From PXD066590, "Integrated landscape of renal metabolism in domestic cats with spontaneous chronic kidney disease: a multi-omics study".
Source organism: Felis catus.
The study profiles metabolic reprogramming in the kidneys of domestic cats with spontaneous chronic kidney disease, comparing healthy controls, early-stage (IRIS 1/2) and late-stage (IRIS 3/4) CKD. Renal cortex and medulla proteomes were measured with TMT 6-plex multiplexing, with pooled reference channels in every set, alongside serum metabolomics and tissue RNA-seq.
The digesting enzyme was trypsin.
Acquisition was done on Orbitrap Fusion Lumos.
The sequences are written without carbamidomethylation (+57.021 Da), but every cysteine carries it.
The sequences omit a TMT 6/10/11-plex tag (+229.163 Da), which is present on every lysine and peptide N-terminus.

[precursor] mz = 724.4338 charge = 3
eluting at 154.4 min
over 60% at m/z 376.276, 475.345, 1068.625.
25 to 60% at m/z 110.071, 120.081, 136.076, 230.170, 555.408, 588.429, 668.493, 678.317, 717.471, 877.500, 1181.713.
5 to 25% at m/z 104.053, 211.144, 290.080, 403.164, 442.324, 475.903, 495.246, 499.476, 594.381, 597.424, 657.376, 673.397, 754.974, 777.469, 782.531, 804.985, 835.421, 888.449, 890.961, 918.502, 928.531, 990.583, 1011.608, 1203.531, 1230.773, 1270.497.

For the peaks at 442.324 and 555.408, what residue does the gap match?
Observed difference: 113.084. Matching residue: leucine or isoleucine (L/I). Residue mass: 113.084.

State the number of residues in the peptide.
The peptide is 17 residues long.

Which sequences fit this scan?
VLILGGGDGGILCEIVK
Confidence: very high
Close rivals: none

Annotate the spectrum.
376.276 = y1 | 475.345 = y2 | 588.429 = y3 | 717.471 = y4 | 877.500 = y5 | 990.583 = y6 | 442.324 = b2 | 555.408 = b3 | 668.493 = b4 | 782.531 = b6 | 1011.608 = b9 | 1068.625 = b10 | 1181.713 = b11 | 290.080 = int CE | 403.164 = int LCE | 230.170 = cleaved tag

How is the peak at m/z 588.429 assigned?
The ion y3 accounts for m/z 588.429: the last 3 residues (IVK), charge 1+.

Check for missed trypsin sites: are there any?
No.

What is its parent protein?
PABS domain-containing protein (SMS, A0ABI7VXD0), residues 304 to 320.